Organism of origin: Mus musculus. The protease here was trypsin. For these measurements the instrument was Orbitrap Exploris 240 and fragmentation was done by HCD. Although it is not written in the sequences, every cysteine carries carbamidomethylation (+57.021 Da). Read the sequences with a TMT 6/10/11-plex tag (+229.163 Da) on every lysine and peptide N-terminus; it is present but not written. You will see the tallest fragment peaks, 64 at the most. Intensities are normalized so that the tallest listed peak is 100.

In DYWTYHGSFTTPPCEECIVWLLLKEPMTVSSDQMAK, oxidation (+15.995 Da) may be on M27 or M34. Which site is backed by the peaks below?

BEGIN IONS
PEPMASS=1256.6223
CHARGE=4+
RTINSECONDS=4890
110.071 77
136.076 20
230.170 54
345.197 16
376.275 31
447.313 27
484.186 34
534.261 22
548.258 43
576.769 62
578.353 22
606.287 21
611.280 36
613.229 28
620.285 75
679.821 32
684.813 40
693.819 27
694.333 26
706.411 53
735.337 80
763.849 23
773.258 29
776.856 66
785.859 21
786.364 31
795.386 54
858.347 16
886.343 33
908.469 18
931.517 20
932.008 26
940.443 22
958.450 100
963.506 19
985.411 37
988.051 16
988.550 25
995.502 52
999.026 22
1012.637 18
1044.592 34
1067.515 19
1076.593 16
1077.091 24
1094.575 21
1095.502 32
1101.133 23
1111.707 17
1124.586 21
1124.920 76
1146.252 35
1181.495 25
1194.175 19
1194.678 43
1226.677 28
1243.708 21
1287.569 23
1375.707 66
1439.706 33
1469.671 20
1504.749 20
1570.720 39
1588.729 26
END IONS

The modification is on M27: DYWTYHGSFTTPPCEECIVWLLLKEPM(ox)TVSSDQMAK. A modification at M27 accounts for y3 at 578.353, y4 at 706.411 and y7 at 995.502, whereas one at M34 does not.

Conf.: very strong
Explained peaks: Imm-H at 110.071 | Imm-Y at 136.076 | cleaved tag at 230.170 | b1 at 345.197 | y1 at 376.275 | y2 at 447.313 | int PPCE at 484.186 | b6++ at 548.258 | b7++ at 576.769 | y3 at 578.353 | b8-H2O++ at 611.280 | int PPCEE at 613.229 | b8++ at 620.285 | b9-H2O++ at 684.813 | b9++ at 693.819 | b3 at 694.333 | y4 at 706.411 | b10-H2O++ at 735.337 | int PPCEEC at 773.258 | b11-H2O++ at 785.859 | b11-H2O++ 13C at 786.364 | b4 at 795.386 | y6 at 908.469 | b5-H2O at 940.443 | b5 at 958.450 | y13++ at 963.506 | y7 at 995.502 | y15-CH4SO++ at 1044.592 | a6 at 1067.515 | y15++ at 1076.593 | y15++ 13C at 1077.091 | y8 at 1094.575 | b6 at 1095.502 | y11-CH4SO at 1375.707 | y11 at 1439.706 | b10-H2O at 1469.671 | y12-CH4SO at 1504.749 | b11-H2O at 1570.720 | b11 at 1588.729